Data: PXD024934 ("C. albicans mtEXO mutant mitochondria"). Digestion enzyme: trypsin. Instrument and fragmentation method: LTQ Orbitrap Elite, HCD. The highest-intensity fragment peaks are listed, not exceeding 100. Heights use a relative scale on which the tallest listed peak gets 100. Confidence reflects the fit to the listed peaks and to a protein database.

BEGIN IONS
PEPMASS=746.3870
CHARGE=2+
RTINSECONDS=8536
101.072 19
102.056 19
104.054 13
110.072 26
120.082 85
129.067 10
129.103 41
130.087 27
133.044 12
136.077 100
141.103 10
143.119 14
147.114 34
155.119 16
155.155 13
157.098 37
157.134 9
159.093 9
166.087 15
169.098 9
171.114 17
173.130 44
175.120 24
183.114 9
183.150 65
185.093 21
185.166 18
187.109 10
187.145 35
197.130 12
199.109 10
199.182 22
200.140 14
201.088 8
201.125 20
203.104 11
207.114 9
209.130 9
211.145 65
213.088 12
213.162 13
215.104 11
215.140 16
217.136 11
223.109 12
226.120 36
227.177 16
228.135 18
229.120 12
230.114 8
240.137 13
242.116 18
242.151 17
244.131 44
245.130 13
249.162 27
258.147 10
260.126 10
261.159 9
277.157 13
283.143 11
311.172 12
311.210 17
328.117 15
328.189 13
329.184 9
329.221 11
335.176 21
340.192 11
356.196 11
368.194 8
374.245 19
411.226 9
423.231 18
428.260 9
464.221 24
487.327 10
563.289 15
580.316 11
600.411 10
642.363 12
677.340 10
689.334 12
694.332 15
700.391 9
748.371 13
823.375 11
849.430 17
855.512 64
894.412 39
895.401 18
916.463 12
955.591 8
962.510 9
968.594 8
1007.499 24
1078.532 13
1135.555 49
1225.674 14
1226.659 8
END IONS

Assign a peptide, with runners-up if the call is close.
* VGSIGAIAEMVEGMK	confident

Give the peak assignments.
102.056 (imm E), 104.054 (imm M), 129.103 (a2), 130.087 (y1-NH3), 147.114 (y1), 157.098 (b2), 226.120 (b3-H2O), 240.137 (internal GSI-H2O), 242.151 (internal IGA), 244.131 (b3), 258.147 (internal GSI), 329.184 (internal SIGA), 335.176 (y3), 464.221 (y4), 563.289 (y5), 694.332 (y6), 823.375 (y7), 894.412 (y8), 1007.499 (y9), 1078.532 (y10), 1135.555 (y11)

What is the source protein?
IPO4/5-like TPR repeats domain-containing protein (CAALFM_C105630CA, A0A1D8PDL7), residues 878 to 892.

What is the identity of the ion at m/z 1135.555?
The identity of the m/z 1135.555 peak is y11: the last 11 residues (GAIAEMVEGMK), charge 1+.